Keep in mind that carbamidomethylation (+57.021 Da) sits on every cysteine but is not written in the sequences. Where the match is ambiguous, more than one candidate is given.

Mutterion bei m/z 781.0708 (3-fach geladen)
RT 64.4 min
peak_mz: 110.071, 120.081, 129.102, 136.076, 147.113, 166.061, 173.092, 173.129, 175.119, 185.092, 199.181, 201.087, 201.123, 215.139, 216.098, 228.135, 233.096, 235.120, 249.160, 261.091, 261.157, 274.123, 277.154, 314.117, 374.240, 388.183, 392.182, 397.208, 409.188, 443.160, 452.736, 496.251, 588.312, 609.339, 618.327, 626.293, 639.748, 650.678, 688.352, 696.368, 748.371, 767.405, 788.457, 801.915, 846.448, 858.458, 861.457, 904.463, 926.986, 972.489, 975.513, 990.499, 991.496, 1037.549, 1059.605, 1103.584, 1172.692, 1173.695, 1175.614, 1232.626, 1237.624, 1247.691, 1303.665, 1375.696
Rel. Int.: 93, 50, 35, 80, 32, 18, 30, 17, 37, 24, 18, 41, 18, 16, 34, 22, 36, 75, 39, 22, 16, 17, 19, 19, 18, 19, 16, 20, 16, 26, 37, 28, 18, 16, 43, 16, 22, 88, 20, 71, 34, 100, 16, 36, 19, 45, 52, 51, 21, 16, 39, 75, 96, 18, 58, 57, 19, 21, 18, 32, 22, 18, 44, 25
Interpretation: IYDPHINIAEAISHASYTVAR
Match confidence: near certain, 99%
Competing matches: none
Calculated monoisotopic mass: 2340.1862 Da | Precursor error: +1.8 ppm | Intensity explained: 57% | Cleavages seen: 15 of 20 | Measured neutral mass: 2340.191 Da
Peak labels:
mz,ion
110.071,H immonium
136.076,Y immonium
173.092,internal-AE-CO
173.129,internal-IS-CO
175.119,y1
201.087,internal-AE
201.123,internal-IS
228.135,internal-IN
235.120,internal-PH
249.160,a2
277.154,b2
392.182,b3
452.736,y8^2
496.251,y9^2
588.312,y11^2
609.339,y5
626.293,b5
650.678,y18^3
688.352,y13^2
696.368,y6
767.405,y7
801.915,y15^2
858.458,y16^2
904.463,y8
926.986,y17^2
975.513,y18^2
991.496,y9
1037.549,b9
1175.614,y11
1237.624,b11
1375.696,y13

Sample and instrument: Digestion of the proteins employed trypsin. The instrument was Orbitrap Exploris 480, and the fragmentation method was HCD.